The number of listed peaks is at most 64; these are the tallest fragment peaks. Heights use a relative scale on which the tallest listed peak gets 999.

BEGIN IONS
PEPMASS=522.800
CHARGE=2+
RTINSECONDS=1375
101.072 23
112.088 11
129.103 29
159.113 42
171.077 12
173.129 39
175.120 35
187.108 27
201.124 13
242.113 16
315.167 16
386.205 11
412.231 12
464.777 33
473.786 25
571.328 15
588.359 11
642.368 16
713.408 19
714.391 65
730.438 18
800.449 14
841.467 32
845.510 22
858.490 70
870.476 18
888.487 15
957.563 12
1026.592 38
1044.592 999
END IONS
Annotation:
mz,ion
175.120,y1 +R
588.359,y5
730.438,y7 +AA
858.490,y8 +Q
957.563,y9 +V
187.108,b2 +SV
315.167,b3 +Q
386.205,b4 +A
870.476,b9
571.328,y5-NH3
642.368,y6-NH3
713.408,y7-NH3
841.467,y8-NH3
159.113,a2
1044.592,precursor
101.072,immonium Q
112.088,immonium R-NH3
First choice: SVQAASGIRR - 99%
Modified residues: none | Monoisotopic mass: 1043.5836 Da | Matched intensity: 81% | Backbone bonds with an ion: 6 of 9 | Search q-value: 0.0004 | From protein: Lipopolysaccharide-responsive and beige-like anchor protein (LRBA, P50851) | Location: 954-963 | Taxon: Homo sapiens | Precursor neutral mass: 1043.585 Da | Order not shown by the fragments: S6-R9

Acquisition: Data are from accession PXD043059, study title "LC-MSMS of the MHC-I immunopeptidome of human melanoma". The origin of the sample is Homo sapiens. Experimental condition: extract: MHC class I immunoprecipitated peptides. Digestion enzyme: none used. The instrument was orbitrap.